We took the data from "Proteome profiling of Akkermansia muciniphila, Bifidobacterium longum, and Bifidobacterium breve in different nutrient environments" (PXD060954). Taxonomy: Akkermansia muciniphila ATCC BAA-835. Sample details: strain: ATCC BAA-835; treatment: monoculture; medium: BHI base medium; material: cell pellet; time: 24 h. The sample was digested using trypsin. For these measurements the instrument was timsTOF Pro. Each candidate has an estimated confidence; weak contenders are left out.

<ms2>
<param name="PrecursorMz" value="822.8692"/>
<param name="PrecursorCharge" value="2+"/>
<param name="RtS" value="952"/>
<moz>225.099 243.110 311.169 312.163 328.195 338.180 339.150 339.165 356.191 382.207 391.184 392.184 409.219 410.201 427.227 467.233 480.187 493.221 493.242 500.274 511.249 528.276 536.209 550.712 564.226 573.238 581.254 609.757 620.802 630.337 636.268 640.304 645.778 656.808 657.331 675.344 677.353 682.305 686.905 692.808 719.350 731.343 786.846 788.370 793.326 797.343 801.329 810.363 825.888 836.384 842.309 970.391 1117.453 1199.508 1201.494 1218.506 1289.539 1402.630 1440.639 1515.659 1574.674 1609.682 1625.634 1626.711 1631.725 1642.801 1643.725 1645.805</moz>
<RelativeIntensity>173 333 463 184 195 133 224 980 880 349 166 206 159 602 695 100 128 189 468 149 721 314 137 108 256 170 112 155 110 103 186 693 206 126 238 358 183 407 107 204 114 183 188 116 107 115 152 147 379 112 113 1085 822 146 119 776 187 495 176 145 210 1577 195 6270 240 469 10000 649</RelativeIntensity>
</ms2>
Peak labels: y7 970.391, b3-NH3 339.165, b3 356.191, y8 1117.453, y9 1218.506, b5-NH3 511.249, b4 427.227, b4-NH3 410.201, y11 1402.630, y5 682.305, b6 675.344, b2 243.110, b5 528.276, y4-NH3 564.226, b6-H2O 657.331, y11-H2O^2 692.808, a3 328.195, y10 1289.539, y10-H2O^2 636.268, b2-H2O 225.099, y3 391.184, b4-H2O 409.219, y9^2 609.757, y6 810.363, b3-H2O 338.180, internal ATFC[Carbamidomethyl] 480.187, y9-NH3 1201.494, y4 581.254, y8-NH3^2 550.712, y6-NH3 793.326
Proposed peptide: QNLATFC[Carbamidomethyl]QTW[Trp->Kynurenin]DEK
Conf.: strong
Also possible: -
Mods: carbamidomethylation on C7 and oxidation to kynurenine on W10; Elemental formula: C70H105N19O25S; Monoisotopic mass: 1643.7250 Da; Source protein: Glutamate decarboxylase (Amuc_0372, B2UN99); Species: Akkermansia muciniphila; Observed mass: 1643.724 Da; Residues whose order the peaks leave open: Q1-N2, D11-K13